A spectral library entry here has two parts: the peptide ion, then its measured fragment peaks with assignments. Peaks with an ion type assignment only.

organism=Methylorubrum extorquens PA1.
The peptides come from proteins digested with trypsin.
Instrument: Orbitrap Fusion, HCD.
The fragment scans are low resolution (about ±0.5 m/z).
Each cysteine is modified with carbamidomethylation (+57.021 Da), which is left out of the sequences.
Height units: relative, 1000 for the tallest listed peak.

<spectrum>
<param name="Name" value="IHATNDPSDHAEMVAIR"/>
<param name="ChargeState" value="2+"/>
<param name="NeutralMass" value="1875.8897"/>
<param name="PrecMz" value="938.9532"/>
<masses>251.2 322.2 359.2 589.3 613.5 652.4 718.3 778.6 813.9 882.4 926.6 930.3 1225.7 1226.6 1555.8</masses>
<heights>569 286 162 195 149 620 124 180 425 142 301 414 1000 166 186</heights>
<ann>"b2" "b3" "y3" "y5" "y11^2" "b6" "y6" "y14^2" "y15^2" "y16^2" "y8" "p-H2O^2" "y11" "y11 iso1" "y14"</ann>
</spectrum>
Certainty: 99%